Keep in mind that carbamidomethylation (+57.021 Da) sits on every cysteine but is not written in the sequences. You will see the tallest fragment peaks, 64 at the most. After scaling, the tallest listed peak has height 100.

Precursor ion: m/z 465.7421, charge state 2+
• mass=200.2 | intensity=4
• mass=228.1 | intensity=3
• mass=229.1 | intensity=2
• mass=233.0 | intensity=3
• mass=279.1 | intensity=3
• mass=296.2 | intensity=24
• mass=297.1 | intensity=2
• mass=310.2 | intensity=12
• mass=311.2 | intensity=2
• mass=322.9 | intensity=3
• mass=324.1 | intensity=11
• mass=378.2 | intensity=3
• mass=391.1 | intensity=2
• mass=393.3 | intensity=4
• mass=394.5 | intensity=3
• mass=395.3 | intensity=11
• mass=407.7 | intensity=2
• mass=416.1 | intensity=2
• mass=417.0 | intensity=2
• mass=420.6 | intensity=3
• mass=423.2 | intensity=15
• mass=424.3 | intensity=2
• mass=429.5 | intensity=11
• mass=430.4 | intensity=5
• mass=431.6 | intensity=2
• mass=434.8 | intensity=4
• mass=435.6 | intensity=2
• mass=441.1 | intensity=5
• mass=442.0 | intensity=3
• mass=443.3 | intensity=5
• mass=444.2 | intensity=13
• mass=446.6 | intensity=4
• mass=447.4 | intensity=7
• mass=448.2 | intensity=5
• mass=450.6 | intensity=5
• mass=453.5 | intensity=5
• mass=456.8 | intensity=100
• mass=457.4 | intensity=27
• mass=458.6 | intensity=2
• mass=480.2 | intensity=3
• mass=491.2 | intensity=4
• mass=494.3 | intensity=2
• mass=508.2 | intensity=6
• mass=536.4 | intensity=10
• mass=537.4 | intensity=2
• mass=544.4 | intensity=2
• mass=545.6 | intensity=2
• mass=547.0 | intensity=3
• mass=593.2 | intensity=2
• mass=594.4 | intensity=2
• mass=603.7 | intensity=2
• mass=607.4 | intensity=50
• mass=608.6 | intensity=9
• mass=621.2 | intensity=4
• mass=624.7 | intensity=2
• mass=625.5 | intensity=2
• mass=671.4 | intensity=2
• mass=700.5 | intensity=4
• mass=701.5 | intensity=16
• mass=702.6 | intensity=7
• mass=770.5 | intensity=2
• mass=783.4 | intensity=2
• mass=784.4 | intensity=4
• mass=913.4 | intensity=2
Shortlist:
#1 CYAIIYK (prob. 99%)
Molecular formula: C44H67N9O11S
Precursor error: +1.7 ppm
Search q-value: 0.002
Species: Saccharomyces cerevisiae
Order not shown by the fragments: none
Assigned peaks:
• mass=200.2 | intensity=4 | ion=none
• mass=228.1 | intensity=3 | ion=none
• mass=229.1 | intensity=2 | ion=none
• mass=233.0 | intensity=3 | ion=none
• mass=279.1 | intensity=3 | ion=none
• mass=296.2 | intensity=24 | ion=a2
• mass=297.1 | intensity=2 | ion=none
• mass=310.2 | intensity=12 | ion=y2
• mass=311.2 | intensity=2 | ion=none
• mass=322.9 | intensity=3 | ion=none
• mass=324.1 | intensity=11 | ion=b2
• mass=378.2 | intensity=3 | ion=none
• mass=391.1 | intensity=2 | ion=none
• mass=393.3 | intensity=4 | ion=none
• mass=394.5 | intensity=3 | ion=none
• mass=395.3 | intensity=11 | ion=b3
• mass=407.7 | intensity=2 | ion=none
• mass=416.1 | intensity=2 | ion=none
• mass=417.0 | intensity=2 | ion=none
• mass=420.6 | intensity=3 | ion=none
• mass=423.2 | intensity=15 | ion=y3
• mass=424.3 | intensity=2 | ion=y3 M+1
• mass=429.5 | intensity=11 | ion=none
• mass=430.4 | intensity=5 | ion=none
• mass=431.6 | intensity=2 | ion=none
• mass=434.8 | intensity=4 | ion=none
• mass=435.6 | intensity=2 | ion=none
• mass=441.1 | intensity=5 | ion=none
• mass=442.0 | intensity=3 | ion=none
• mass=443.3 | intensity=5 | ion=none
• mass=444.2 | intensity=13 | ion=none
• mass=446.6 | intensity=4 | ion=none
• mass=447.4 | intensity=7 | ion=none
• mass=448.2 | intensity=5 | ion=none
• mass=450.6 | intensity=5 | ion=none
• mass=453.5 | intensity=5 | ion=none
• mass=456.8 | intensity=100 | ion=p-H2O²⁺
• mass=457.4 | intensity=27 | ion=none
• mass=458.6 | intensity=2 | ion=none
• mass=480.2 | intensity=3 | ion=none
• mass=491.2 | intensity=4 | ion=none
• mass=494.3 | intensity=2 | ion=none
• mass=508.2 | intensity=6 | ion=b4
• mass=536.4 | intensity=10 | ion=y4
• mass=537.4 | intensity=2 | ion=y4 M+1
• mass=544.4 | intensity=2 | ion=none
• mass=545.6 | intensity=2 | ion=none
• mass=547.0 | intensity=3 | ion=none
• mass=593.2 | intensity=2 | ion=none
• mass=594.4 | intensity=2 | ion=none
• mass=603.7 | intensity=2 | ion=none
• mass=607.4 | intensity=50 | ion=y5
• mass=608.6 | intensity=9 | ion=y5 M+1
• mass=621.2 | intensity=4 | ion=b5
• mass=624.7 | intensity=2 | ion=none
• mass=625.5 | intensity=2 | ion=none
• mass=671.4 | intensity=2 | ion=none
• mass=700.5 | intensity=4 | ion=none
• mass=701.5 | intensity=16 | ion=none
• mass=702.6 | intensity=7 | ion=none
• mass=770.5 | intensity=2 | ion=y6
• mass=783.4 | intensity=2 | ion=none
• mass=784.4 | intensity=4 | ion=b6
• mass=913.4 | intensity=2 | ion=none

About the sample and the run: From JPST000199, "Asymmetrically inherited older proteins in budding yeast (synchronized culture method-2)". The specimen is from Saccharomyces cerevisiae. Recorded for this sample: run type: fraction series; material: mother cells; time: one synchronized cell cycle from virgin G1 cells; fraction: 20. Protease used: trypsin. Mass spectrometer: LTQ Orbitrap. Low-resolution MS/MS; allow 0.5 m/z on fragment masses.